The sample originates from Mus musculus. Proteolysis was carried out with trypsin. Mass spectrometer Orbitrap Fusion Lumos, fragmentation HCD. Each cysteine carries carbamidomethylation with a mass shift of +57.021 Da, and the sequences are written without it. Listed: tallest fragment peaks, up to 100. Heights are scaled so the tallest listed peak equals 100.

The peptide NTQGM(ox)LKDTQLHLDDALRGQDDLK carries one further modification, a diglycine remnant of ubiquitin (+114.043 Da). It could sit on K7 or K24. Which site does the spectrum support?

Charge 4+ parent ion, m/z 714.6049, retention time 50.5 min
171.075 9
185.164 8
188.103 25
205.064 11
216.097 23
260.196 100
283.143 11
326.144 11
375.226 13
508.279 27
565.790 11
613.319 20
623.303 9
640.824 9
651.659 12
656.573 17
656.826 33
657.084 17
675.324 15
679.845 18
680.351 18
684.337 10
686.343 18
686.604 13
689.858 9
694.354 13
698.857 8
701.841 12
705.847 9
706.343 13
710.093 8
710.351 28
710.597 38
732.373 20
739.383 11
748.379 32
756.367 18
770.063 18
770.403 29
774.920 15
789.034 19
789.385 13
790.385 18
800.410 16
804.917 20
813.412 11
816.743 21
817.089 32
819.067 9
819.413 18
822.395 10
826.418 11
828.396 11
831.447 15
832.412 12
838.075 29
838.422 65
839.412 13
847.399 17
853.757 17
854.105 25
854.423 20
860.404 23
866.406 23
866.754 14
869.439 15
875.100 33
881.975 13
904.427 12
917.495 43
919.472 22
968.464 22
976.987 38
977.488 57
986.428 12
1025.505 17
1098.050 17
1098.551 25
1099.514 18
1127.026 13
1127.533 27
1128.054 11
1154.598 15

Agreement with y_2+ at 260.196, y_13++ at 748.379 and y_17++ at 976.987 is found for K7 but not for K24. site: K7 | peptide: NTQGM(ox)LK(gg)DTQLHLDDALRGQDDLK.

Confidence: 99%
Explained peaks: a_2+ 188.103, b_2+ 216.097, y_2+ 260.196, b_3-H2O+ 326.144, y_3+ 375.226, y_9++ 508.279, y_10++ 565.790, y_16+++ 613.319, y_11++ 623.303, y_17+++ 651.659, y_6+ 675.324, y_12++ 679.845, y_12++ isotope 680.351, parent-H2O++++ 710.093, parent-NH3++++ 710.351, parent-NH3++++ isotope 710.597, y_18+++ 732.373, y_13-H2O++ 739.383, y_13++ 748.379, y_19+++ 770.063, y_19+++ isotope 770.403, b_20+++ 789.385, y_14++ 804.917, y_7-H2O+ 813.412, y_20+++ 819.067, y_21+++ 838.075, y_16++ 919.472, y_17-NH3++ 968.464, y_17++ 976.987, y_17++ isotope 977.488, y_18++ 1098.050, y_18++ isotope 1098.551, y_19++ 1154.598